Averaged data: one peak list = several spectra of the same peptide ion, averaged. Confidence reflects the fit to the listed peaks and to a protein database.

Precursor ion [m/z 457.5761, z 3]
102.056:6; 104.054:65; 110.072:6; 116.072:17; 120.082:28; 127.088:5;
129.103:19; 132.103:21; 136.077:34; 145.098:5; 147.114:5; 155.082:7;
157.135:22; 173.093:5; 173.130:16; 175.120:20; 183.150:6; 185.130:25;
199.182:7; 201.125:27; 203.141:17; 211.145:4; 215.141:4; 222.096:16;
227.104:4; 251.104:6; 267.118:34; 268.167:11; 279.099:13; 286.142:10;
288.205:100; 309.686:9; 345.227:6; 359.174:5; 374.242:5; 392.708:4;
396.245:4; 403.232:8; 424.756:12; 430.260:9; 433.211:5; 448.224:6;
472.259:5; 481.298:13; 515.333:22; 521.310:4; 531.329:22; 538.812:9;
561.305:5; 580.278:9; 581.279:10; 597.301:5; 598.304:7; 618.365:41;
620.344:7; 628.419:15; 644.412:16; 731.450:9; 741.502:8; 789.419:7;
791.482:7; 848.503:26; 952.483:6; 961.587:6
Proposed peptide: MYDLGFIKDIR
Certainty: 99%
Molecular formula: C63H99N15O17S
Calculated monoisotopic mass: 1369.7064 Da
Backbone bonds with an ion: 10 of 10
Fragment ions:
immonium M: 104.054
immonium F: 120.082
immonium Y: 136.077
y1: 175.120
internal YD-CO: 251.104
a2: 267.118
internal YD: 279.099
internal DLG: 286.142
y2: 288.205
y6++: 396.245
y3: 403.232
y7++: 424.756
internal DLGF: 433.211
y8++: 481.298
y4: 531.329
y9++: 538.812
y10++: 620.344
y5: 644.412
y6: 791.482
y7: 848.503
y8: 961.587

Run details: Source species: Escherichia coli. The experiment used HCD for fragmentation.